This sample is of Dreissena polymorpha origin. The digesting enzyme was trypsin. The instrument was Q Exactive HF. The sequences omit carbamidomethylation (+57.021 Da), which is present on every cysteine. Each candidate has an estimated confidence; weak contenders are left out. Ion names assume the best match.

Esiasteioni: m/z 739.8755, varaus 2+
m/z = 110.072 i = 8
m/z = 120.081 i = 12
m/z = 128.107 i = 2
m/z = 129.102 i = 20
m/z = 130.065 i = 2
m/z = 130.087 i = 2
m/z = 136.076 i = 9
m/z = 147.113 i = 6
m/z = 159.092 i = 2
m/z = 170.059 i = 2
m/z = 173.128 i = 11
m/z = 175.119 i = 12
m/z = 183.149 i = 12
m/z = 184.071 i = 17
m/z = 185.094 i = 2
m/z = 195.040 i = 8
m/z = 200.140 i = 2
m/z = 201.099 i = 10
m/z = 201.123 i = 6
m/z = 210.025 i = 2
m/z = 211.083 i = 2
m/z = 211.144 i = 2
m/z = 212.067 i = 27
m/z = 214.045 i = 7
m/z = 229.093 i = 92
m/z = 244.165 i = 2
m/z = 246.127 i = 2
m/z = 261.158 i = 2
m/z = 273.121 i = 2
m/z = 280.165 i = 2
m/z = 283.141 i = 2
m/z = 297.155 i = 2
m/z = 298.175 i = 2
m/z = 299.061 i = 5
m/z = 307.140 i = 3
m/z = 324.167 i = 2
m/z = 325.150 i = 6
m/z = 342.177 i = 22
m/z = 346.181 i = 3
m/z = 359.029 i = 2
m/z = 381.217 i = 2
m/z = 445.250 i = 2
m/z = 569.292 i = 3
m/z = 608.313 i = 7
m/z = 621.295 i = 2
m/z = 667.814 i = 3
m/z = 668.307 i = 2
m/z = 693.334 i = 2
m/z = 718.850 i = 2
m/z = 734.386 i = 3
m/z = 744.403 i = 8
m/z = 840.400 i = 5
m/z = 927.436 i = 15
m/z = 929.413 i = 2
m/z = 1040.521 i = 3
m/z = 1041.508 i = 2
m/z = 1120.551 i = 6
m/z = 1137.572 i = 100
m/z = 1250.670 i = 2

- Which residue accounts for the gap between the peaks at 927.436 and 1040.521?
  A difference of 113.085 is observed; it matches leucine or isoleucine (L/I), residue mass 113.084.

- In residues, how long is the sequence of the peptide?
  13 residues in total.

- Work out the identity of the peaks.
  y1 (175.119); y3 (346.181); y4 (445.250); y5 (608.313); y7 (840.400); y8 (927.436); y9 (1040.521); y10 (1137.572); y10++ (569.292); y11 (1250.670); b2 (229.093); b3 (342.177); y10-NH3 (1120.551); b2-H2O (211.083); b2-NH3 (212.067); b3-H2O (324.167); b3-NH3 (325.150); a2 (201.099); internal-LS-CO (173.128); internal-IP-CO (183.149); internal-LS (201.123); internal-IP (211.144); internal-PLS-H2O (280.165); internal-PLS (298.175); immonium Y (136.076)

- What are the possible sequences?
  NNIPLSTMYVNGR, 99%